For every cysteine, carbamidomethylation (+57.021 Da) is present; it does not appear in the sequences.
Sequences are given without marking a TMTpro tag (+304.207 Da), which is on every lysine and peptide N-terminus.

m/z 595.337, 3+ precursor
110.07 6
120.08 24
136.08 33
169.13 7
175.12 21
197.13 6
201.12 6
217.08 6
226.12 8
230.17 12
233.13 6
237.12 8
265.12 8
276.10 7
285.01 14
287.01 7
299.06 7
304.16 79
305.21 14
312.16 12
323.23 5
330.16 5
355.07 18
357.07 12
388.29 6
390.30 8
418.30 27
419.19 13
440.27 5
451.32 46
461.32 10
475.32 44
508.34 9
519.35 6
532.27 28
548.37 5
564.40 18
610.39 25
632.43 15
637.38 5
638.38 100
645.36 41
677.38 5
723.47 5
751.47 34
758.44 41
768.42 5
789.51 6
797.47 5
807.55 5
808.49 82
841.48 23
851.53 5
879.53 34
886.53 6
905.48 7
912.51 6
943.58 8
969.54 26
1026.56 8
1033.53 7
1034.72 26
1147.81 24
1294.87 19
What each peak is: 175.12 -> y1 +R; 304.16 -> y2 +E; 419.19 -> y3 +D; 532.27 -> y4 +L; 645.36 -> y5 +L; 758.44 -> y6 +L; 905.48 -> y7 +M[Oxidation]; 1033.53 -> y9 +GA; 418.30 -> b1 +I; 475.32 -> b2 +G; 638.38 -> b3 +Y; 751.47 -> b4 +L; 808.49 -> b5 +G; 879.53 -> b6 +A; 1026.56 -> b7 +M[Oxidation]; 841.48 -> y7-64; 912.51 -> y8-64; 969.54 -> y9-64; 390.30 -> a1; 610.39 -> a3; 723.47 -> a4; 851.53 -> a6; 276.10 -> internal-GAM[Oxidation]; 136.08 -> immonium Y; 305.21 -> cleaved tag
Assignment: IGYLGAM[Oxidation]LLLDER - 99%
Mods: oxidation on M7 | Formula: C74[13C]7H135N17[15N]2O23S | Intensity explained: 64% | Bonds covered: 12 of 12 | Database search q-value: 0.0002 | Protein: AP-1 complex subunit gamma-1 (Ap1g1, P22892) | Location: 84-96 | Protein's organism: Mus musculus | Observed mass: 1782.989 Da | Residues whose order the peaks leave open: none

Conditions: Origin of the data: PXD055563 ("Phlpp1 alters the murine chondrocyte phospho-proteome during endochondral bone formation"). Sample source (organism): Mus musculus. The sample: material: chondrocytes; extract: total protein (unenriched); fraction: 02. The digest was prepared with trypsin. Instrument | Orbitrap Fusion Lumos.